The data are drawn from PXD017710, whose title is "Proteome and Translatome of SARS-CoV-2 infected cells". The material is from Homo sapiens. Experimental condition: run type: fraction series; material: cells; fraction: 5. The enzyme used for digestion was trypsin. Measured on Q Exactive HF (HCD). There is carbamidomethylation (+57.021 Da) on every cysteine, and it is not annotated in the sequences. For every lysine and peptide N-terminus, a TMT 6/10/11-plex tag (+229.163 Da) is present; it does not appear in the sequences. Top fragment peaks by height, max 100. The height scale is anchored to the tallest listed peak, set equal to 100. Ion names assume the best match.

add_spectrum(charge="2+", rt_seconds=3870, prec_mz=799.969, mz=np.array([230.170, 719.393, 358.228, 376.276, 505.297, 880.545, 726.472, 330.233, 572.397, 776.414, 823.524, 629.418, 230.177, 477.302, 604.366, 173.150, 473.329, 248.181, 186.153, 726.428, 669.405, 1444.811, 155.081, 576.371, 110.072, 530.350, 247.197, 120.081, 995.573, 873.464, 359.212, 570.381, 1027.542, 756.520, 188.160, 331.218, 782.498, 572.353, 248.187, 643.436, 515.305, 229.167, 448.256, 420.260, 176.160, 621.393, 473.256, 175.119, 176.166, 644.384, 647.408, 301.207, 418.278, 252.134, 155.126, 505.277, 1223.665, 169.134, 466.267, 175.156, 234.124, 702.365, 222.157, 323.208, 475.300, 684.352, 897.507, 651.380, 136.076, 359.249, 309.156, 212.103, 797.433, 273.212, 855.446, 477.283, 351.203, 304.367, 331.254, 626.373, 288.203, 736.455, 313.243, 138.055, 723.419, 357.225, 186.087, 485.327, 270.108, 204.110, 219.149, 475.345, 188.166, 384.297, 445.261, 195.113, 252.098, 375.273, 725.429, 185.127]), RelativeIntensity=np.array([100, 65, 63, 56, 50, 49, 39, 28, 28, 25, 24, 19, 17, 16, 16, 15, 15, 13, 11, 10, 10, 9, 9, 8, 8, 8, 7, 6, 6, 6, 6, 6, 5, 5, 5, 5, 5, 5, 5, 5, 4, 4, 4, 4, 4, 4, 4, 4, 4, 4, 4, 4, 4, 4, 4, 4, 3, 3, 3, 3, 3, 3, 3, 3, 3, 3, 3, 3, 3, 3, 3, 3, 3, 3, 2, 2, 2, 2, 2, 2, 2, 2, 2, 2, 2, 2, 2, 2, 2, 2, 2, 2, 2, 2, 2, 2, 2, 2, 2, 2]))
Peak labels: 376.276 = y1, 475.345 = y2, 572.397 = y3, 629.418 = y4, 726.472 = y5, 823.524 = y6, 880.545 = y7, 995.573 = y8, 358.228 = b1, 505.297 = b2, 604.366 = b3, 719.393 = b4, 776.414 = b5, 873.464 = b6, 1027.542 = b8, 1223.665 = b10, 359.249 = y1-NH3, 702.365 = b4-NH3, 330.233 = a1, 477.302 = a2, 576.371 = a3, 155.081 = int. GP, 195.113 = int. PP, 252.134 = int. GPP, 270.108 = int. DGP, 309.156 = int. GPPG, 351.203 = int. PGPV, 448.256 = int. PPGPV, 120.081 = imm(F), 230.170 = cleaved tag
Peptide call: QFVDGPPGPVK (firm)
Molecular formula: C69[13C]8H121N15[15N]2O19 | Calculated mass: 1597.9234 Da | Backbone bonds with an ion: 10 of 10 | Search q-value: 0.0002 | Taxon: Homo sapiens | Order not shown by the fragments: none